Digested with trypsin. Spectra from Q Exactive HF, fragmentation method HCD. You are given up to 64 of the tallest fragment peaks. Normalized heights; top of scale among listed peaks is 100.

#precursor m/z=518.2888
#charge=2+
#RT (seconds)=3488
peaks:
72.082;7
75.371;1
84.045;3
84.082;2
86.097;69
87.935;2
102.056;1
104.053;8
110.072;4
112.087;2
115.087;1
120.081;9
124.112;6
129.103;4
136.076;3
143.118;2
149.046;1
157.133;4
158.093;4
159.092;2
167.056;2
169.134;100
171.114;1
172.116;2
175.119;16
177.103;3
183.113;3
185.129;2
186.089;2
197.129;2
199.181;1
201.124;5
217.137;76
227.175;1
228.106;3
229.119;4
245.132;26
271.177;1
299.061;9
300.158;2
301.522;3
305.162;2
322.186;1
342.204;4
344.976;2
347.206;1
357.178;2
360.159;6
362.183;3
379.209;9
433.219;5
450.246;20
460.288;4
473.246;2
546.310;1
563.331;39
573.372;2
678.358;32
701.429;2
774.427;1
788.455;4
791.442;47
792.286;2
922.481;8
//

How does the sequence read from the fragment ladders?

Precursor m/z 518.2888 at 2+ works out to 1034.563 Da neutral mass.

Here is the y series, read from the C-terminus and starting from water plus a proton (19.018):
y1 175.119: +156.101 = R
y2 322.186: +147.067 = F
y3 379.209: +57.023 = G
y4 450.246: +71.037 = A
y5 563.331: +113.085 = L/I
y6 678.358: +115.027 = D
y7 791.442: +113.084 = L/I
y8 922.481: +131.039 = M
From the final y ion to the whole peptide (MH+): 113.09 = L/I

b series | from N-terminus | start H+ (1.007):
b2 245.132: +244.125 = perhaps F + P, or L/I + M (order unknown)
b4 473.246: +228.114 = perhaps D + L/I, or E + V (order unknown)

matched_peptide = LMLDIAGFR; calculated_mass = 1034.558 Da. Caveat: nothing in these steps tells L from I.

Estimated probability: 99%
Peak assignments:
mz,ion
86.10,L/I immonium
104.05,M immonium
112.09,R-NH3 immonium
120.08,F immonium
157.13,IA-CO internal
158.09,y1-NH3
175.12,y1
185.13,IA internal
201.12,LD-CO internal
217.14,a2
229.12,LD internal
245.13,b2
300.16,DIA internal
305.16,y2-NH3
322.19,y2
342.20,LDI internal
357.18,DIAG internal
360.16,MLD internal
362.18,y3-NH3
379.21,y3
433.22,y4-NH3
450.25,y4
473.25,b4
546.31,y5-NH3
563.33,y5
678.36,y6
791.44,y7
922.48,y8